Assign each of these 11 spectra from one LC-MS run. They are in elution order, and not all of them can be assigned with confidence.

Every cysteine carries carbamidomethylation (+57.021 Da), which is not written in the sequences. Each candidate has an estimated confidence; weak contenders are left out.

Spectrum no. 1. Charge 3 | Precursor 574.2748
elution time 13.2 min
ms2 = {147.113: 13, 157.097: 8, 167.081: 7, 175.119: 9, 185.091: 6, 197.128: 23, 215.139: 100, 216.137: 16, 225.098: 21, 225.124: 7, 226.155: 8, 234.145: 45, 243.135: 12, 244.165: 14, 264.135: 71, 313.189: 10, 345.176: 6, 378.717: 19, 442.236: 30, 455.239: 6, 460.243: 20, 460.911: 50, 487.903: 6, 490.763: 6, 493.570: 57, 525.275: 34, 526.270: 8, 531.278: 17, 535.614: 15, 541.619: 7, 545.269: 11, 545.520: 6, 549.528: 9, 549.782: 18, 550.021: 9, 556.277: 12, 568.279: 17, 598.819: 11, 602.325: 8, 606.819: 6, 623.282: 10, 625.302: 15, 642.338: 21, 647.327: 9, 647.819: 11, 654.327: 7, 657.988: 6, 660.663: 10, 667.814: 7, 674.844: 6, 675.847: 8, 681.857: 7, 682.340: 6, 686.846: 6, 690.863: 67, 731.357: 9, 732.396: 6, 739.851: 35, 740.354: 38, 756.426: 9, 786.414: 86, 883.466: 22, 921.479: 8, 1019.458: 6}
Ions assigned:
y1+ 147.113
a2+ 215.139
y2-H2O+ 216.137
b2-H2O+ 225.124
y2+ 234.145
b2+ 243.135
internal-PSK 313.189
y3-H2O+ 345.176
y7++ 378.717
y4-H2O+ 442.236
y4+ 460.243
y13+++ 493.570
y5+ 531.278
prec-H3PO4+++ 541.619
internal-PSKQD 556.277
prec-H2O+++ 568.279
y11-H3PO4++ 598.819
y13-H3PO4++ 690.863
y13++ 739.851
y13++ M+1 740.354
y7+ 756.426
Candidate: ELPSKQDS[Phospho]PKAPESK - 95%
Elemental formula: C70H118N19O29P; Precursor mass error: -3.2 ppm; Measured neutral mass: 1719.803 Da; Order taken from the database: E1-L2, P3-S8, P9-K10, P12-E13

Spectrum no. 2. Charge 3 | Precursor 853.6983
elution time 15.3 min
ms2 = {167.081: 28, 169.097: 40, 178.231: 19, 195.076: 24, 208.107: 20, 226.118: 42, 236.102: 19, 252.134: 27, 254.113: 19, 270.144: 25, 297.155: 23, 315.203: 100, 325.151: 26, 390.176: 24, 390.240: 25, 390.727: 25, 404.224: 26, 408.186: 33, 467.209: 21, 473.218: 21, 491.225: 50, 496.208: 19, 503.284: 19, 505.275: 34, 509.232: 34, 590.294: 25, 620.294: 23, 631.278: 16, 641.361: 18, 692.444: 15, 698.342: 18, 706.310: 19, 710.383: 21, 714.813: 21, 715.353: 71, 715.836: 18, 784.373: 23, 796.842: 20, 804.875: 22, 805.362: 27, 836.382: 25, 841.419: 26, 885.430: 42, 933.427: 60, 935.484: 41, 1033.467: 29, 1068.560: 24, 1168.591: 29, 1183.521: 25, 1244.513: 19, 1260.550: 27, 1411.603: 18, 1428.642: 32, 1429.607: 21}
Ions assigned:
internal-QPA 297.155
y3+ 390.240
b9-H3PO4++ 404.224
y8++ 467.209
y4+ 505.275
y5+ 620.294
b7+ 641.361
b8-H3PO4+ 710.383
y14-H3PO4++ 714.813
y7+ 836.382
y8+ 933.427
b10-H3PO4+ 935.484
b10+ 1033.467
y12-H3PO4+ 1260.550
y14-H3PO4+ 1428.642
Candidate: KLAAGAES[Phospho]PQPASGNS[Phospho]PSEDDRSK - 80%; or KLAAGAES[Phospho]PQPAS[Phospho]GNSPSEDDRSK - 10%
Measured neutral mass: 2558.073 Da

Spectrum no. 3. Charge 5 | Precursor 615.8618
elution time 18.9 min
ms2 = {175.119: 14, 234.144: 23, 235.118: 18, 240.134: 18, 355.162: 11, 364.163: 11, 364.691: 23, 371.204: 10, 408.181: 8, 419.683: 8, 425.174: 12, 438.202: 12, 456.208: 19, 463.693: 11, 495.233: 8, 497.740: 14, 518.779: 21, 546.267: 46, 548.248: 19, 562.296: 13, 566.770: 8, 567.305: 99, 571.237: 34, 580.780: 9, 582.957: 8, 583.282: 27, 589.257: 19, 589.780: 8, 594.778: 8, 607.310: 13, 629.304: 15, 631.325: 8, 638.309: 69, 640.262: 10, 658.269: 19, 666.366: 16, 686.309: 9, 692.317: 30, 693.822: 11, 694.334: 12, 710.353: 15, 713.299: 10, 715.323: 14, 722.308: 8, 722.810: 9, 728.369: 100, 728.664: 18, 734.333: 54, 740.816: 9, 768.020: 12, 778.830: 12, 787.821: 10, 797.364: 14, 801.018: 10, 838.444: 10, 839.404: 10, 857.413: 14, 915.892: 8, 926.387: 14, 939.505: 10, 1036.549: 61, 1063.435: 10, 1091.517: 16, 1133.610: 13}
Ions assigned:
y2+ 234.144
internal-PH 235.118
b2-H2O+ 240.134
b3-H2O+ 355.162
internal-PHE 364.163
y6++ 364.691
y3+ 371.204
b4-H2O+ 456.208
internal-PPYH 495.233
y8++ 497.740
y9++ 546.267
internal-PSPHE 548.248
b5-H2O+ 571.237
y10-H2O++ 580.780
y10++ 589.780
y11-H2O++ 629.304
y5+ 631.325
y11++ 638.309
b6-H2O+ 658.269
y18+++ 692.317
y12-NH3++ 693.822
y6-H2O+ 710.353
b14-H3PO4++ 722.308
b14-H3PO4++ M+1 722.810
y6+ 728.369
b15-H3PO4++ 787.821
y7-H2O+ 839.404
y7+ 857.413
y9+ 1091.517
Candidate: EKDTDSTGS[Phospho]PDRDGMQPSPHEPPYHSK - 75%; or EKDTDS[Phospho]TGSPDRDGMQPSPHEPPYHSK - 10%; or EKDTDST[Phospho]GSPDRDGMQPSPHEPPYHSK - 5%
Measured neutral mass: 3074.273 Da

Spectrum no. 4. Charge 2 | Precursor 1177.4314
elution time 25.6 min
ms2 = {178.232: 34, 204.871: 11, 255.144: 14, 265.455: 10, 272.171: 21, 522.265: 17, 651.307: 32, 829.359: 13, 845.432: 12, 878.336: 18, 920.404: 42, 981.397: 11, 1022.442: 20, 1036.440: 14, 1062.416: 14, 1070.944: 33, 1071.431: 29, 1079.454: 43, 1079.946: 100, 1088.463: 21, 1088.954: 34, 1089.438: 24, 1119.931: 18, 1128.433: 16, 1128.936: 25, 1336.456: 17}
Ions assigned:
y2-NH3+ 255.144
y2+ 272.171
y4+ 522.265
y5+ 651.307
y8+ 920.404
prec-H3PO4++ 1128.433
prec-H3PO4++ M+1 1128.936
b12-H3PO4+ 1336.456
Candidate: DVGTEPRS[Phospho]DDDS[Phospho]PGDESYPR - 60%; or DVGT[Phospho]EPRSDDDS[Phospho]PGDESYPR - 30%
Measured neutral mass: 2352.848 Da

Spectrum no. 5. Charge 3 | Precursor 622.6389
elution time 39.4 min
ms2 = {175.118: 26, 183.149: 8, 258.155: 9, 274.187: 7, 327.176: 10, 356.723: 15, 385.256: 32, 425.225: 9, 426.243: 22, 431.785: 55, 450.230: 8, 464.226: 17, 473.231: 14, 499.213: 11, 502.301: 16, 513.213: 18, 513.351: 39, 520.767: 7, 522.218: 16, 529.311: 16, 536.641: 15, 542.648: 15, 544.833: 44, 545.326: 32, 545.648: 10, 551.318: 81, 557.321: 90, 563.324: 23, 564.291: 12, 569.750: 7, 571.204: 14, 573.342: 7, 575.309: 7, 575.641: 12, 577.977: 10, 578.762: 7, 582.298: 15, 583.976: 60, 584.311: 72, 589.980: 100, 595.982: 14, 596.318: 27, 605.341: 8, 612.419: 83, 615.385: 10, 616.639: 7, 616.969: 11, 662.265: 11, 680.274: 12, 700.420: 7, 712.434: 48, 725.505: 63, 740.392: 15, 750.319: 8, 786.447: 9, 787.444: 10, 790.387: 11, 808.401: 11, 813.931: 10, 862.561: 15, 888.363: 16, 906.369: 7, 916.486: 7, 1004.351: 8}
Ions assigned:
y1+ 175.118
b2+ 258.155
b3-H3PO4+ 327.176
y3+ 385.256
b4-H3PO4+ 426.243
y7++ 431.785
y4+ 513.351
b9-H3PO4++ 522.218
y9++ 544.833
b9++ 571.204
b10-H3PO4++ 578.762
prec-H3PO4+++ 589.980
y5+ 612.419
prec-H2O+++ 616.639
prec-NH3+++ 616.969
b6-H3PO4+ 680.274
y6+ 725.505
y7+ 862.561
b8-H3PO4+ 906.369
b8+ 1004.351
Candidate: RTS[Phospho]VSS[Phospho]PEHLVKPLR - 60%; or RTS[Phospho]VS[Phospho]SPEHLVKPLR - 20%; or RTSVS[Phospho]S[Phospho]PEHLVKPLR - 15%
Measured neutral mass: 1864.895 Da

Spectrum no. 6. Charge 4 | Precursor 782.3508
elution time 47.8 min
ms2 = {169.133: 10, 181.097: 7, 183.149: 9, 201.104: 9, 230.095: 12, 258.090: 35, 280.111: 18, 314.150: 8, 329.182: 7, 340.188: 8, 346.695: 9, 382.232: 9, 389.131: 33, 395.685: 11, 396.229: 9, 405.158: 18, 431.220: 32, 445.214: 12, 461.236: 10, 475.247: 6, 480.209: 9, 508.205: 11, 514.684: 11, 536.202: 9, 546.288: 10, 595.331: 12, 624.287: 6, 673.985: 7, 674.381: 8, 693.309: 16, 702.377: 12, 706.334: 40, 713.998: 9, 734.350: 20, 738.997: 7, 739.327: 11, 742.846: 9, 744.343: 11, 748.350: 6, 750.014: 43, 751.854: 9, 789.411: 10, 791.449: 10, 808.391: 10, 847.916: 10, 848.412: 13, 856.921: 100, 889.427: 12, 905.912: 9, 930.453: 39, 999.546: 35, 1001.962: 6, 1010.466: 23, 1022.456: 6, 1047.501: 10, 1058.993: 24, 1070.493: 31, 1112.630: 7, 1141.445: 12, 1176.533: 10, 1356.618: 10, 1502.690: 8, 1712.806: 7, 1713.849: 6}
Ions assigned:
b7-H3PO4++ 395.685
b8-H3PO4++ 445.214
y4+ 461.236
b5+ 624.287
b6-H3PO4+ 693.309
y6+ 702.377
y18+++ 713.998
b8-H3PO4+ 889.427
y9+ 999.546
y18++ 1070.493
y10+ 1112.630
Candidate: RKS[Phospho]TAS[Phospho]PVPCEEQCHSLPTVLQGQEK - 65%; or RKST[Phospho]AS[Phospho]PVPCEEQCHSLPTVLQGQEK - 25%
Measured neutral mass: 3125.374 Da

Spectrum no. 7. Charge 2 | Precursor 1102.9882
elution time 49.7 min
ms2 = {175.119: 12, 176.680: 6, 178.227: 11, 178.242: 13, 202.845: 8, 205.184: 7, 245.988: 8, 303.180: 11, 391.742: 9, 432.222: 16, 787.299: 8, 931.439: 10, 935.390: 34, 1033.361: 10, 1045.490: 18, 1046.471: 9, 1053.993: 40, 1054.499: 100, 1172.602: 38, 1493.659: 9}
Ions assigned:
y1+ 175.119
y2+ 303.180
y3+ 432.222
b8-H3PO4+ 935.390
b8+ 1033.361
prec-H3PO4++ 1053.993
prec-H3PO4++ M+1 1054.499
y9+ 1172.602
Candidate: RQSS[Phospho]SYEDPWKITDEQR - 30%; or RQSSS[Phospho]YEDPWKITDEQR - 30%; or RQS[Phospho]SSYEDPWKITDEQR - 30%
Measured neutral mass: 2203.962 Da

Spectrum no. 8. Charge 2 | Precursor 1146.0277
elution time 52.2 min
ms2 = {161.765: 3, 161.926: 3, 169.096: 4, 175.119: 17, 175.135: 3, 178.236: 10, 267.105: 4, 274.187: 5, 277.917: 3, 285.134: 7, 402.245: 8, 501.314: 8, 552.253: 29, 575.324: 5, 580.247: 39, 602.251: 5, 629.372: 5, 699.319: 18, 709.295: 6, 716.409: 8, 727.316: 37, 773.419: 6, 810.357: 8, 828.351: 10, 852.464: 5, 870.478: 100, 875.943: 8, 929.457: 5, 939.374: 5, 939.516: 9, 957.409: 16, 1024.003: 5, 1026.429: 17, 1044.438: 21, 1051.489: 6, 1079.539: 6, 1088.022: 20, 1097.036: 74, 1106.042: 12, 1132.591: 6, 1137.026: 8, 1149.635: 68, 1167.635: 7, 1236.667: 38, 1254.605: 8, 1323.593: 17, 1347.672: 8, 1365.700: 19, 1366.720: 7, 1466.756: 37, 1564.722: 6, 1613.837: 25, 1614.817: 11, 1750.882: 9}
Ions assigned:
y1+ 175.119
y2+ 274.187
internal-HF 285.134
y3+ 402.245
y4+ 501.314
a6+ 552.253
y11-H3PO4++ 575.324
b6+ 580.247
y5+ 629.372
a7+ 699.319
y6+ 716.409
b7+ 727.316
y7+ 773.419
b8-H2O+ 810.357
y8-H2O+ 852.464
y8+ 870.478
y16-H3PO4++ 875.943
b9+ 957.409
b10-H2O+ 1026.429
b10+ 1044.438
prec-H3PO4++ 1097.036
prec-H2O++ 1137.026
y11-H3PO4+ 1149.635
y12-H3PO4+ 1236.667
b13-H3PO4+ 1323.593
y13-H3PO4+ 1365.700
y14-H3PO4+ 1466.756
y14+ 1564.722
y15-H3PO4+ 1613.837
y16-H3PO4+ 1750.882
Candidate: GAQADHFTESPLS[Phospho]PGSQVQVR - 99%
Elemental formula: C94H148N29O36P; Precursor mass error: +1.3 ppm; Measured neutral mass: 2290.041 Da; Order taken from the database: G1-H6, T8-E9, P11-S13

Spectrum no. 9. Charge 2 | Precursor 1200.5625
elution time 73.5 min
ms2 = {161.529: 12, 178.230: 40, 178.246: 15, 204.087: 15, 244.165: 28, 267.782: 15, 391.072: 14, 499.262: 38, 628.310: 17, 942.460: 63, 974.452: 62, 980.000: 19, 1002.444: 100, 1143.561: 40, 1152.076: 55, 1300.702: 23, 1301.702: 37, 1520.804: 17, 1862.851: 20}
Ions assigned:
y2+ 244.165
b4+ 499.262
b5+ 628.310
a8+ 974.452
b8+ 1002.444
y12-H3PO4+ 1300.702
y12-H3PO4+ M+1 1301.702
Candidate: RQVDEGMWPPPNNLLNQS[Phospho]PK - 60%
Measured neutral mass: 2399.110 Da

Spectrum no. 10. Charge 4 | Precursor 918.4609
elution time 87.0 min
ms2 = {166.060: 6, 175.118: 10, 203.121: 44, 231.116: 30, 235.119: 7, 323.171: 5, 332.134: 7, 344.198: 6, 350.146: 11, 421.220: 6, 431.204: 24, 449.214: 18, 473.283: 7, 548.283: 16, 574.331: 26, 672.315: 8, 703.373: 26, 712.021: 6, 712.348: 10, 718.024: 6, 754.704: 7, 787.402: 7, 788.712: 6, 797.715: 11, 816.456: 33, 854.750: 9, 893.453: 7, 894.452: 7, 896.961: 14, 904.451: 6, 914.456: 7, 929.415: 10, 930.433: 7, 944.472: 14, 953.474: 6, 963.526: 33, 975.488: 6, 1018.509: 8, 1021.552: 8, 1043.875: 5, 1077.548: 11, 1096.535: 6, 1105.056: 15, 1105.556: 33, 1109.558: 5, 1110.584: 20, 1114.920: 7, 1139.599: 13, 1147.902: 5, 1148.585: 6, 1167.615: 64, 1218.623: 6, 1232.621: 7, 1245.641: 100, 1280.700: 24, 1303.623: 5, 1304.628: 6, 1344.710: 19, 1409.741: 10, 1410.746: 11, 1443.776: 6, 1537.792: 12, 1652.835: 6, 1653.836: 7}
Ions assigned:
y1+ 175.118
a2+ 203.121
b2+ 231.116
internal-PH 235.119
internal-PGPA 323.171
b3+ 344.198
internal-PHD 350.146
y4+ 473.283
y5+ 574.331
y6+ 703.373
b19+++ 712.021
b20+++ 754.704
b21+++ 797.715
y7+ 816.456
y8+ 963.526
y20-NH3++ 1096.535
y20++ 1105.056
y20++ M+1 1105.556
y9+ 1110.584
b10-H3PO4+ 1139.599
y10+ 1167.615
y11+ 1280.700
y12+ 1409.741
y12+ M+1 1410.746
y13+ 1537.792
y14+ 1652.835
y14+ M+1 1653.836
Candidate: VMLTNIQNRS[Phospho]PKPGPAPHDQELGFFLETGLQR - 90%; or VMLT[Phospho]NIQNRSPKPGPAPHDQELGFFLETGLQR - 5%
Elemental formula: C159H253N46O50PS; Precursor mass error: +0.5 ppm; Measured neutral mass: 3669.814 Da; Order taken from the database: V1-M2, T4-K12, P13-H18, G29-Q31

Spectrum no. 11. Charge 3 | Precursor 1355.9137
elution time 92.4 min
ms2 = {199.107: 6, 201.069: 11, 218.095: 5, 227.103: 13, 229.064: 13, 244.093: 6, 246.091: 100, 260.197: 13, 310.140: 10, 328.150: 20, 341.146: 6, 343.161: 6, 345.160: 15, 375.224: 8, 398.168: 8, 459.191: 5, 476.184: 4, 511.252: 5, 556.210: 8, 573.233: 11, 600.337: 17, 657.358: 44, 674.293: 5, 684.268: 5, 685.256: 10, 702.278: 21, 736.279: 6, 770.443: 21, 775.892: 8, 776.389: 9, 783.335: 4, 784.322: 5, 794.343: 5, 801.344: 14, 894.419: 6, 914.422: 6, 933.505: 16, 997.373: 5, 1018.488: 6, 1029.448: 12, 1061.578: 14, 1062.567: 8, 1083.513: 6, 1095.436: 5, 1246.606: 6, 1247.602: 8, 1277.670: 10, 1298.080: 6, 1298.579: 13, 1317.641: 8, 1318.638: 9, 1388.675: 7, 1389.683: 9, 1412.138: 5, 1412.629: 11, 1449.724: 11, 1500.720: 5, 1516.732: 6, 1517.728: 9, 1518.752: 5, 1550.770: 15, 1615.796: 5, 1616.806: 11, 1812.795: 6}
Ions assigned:
internal-PE-CO 199.107
a2+ 218.095
internal-PE 227.103
b2-NH3+ 229.064
internal-NE 244.093
b2+ 246.091
y2+ 260.197
internal-PET-H2O 310.140
internal-PET 328.150
internal-PQD 341.146
internal-NEV 343.161
b3+ 345.160
y3+ 375.224
internal-GPQD 398.168
internal-PETM 459.191
internal-ETMN 476.184
internal-PETMN 573.233
y5+ 600.337
y6+ 657.358
internal-PETMNE 702.278
y7+ 770.443
y14++ 775.892
y14++ M+1 776.389
y8+ 933.505
y19++ 1018.488
y11+ 1277.670
y24-H3PO4++ 1298.080
y24-H3PO4++ M+1 1298.579
y26-H3PO4++ 1412.138
y26-H3PO4++ M+1 1412.629
y13+ 1449.724
y14+ 1550.770
Candidate: MNVPETMNEVLDMS[Phospho]DDEGEDAITGDTDKYLGPQDLK - 85%
Elemental formula: C165H262N41O70PS3; Precursor mass error: +2.2 ppm; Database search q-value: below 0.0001; Measured neutral mass: 4064.719 Da; Order taken from the database: M1-N2, P4-E17, G18-I22, G24-D25, T26-K28, P32-Q33, L35-K36

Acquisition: The sample was prepared from Mus musculus. Sample conditions: strain: C57; material: sensorimotor cortex homogenate; treatment: alpha-synuclein preformed fibrils; time: 3 months post-injection; extract: phosphopeptide enrichment (PolyMAC). The protein sample was treated with trypsin for digestion. Instrument used: Orbitrap Fusion Lumos. Fragmentation used: HCD.